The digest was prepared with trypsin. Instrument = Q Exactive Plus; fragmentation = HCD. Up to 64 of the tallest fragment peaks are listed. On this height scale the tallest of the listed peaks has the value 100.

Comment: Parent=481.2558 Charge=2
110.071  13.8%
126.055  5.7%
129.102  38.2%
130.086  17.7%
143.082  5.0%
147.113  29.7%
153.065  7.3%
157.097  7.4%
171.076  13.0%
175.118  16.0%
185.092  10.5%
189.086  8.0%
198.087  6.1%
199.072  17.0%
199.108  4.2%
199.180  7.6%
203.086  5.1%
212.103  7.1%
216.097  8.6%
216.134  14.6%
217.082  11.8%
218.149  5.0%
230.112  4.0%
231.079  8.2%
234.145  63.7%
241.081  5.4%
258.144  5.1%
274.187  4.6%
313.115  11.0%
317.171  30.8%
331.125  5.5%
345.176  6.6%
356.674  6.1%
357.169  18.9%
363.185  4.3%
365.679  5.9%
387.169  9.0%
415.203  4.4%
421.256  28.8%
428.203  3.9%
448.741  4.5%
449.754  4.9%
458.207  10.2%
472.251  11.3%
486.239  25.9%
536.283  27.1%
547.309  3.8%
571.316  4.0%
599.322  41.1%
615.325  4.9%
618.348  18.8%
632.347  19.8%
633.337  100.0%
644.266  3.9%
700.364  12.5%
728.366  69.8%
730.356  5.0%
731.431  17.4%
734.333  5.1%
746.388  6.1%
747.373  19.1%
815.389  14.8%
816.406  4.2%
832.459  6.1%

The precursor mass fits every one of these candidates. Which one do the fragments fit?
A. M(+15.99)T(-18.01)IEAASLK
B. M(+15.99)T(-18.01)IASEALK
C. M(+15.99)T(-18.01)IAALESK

Chosen: C (M(+15.99)T(-18.01)IAALESK). Compare the matched b and y ions: 5 for A, 7 for B and 11 for C.

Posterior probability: 90%
Annotation: 129.102 -> y1-18, 130.086 -> y1-17, 147.113 -> y1, 203.086 -> a2, 216.134 -> y2-18, 231.079 -> b2, 234.145 -> y2, 345.176 -> y3-18, 363.185 -> y3, 415.203 -> b4, 472.251 -> prec-18^2, 486.239 -> b5, 547.309 -> y5, 599.322 -> b6, 618.348 -> y6, 728.366 -> b7, 731.431 -> y7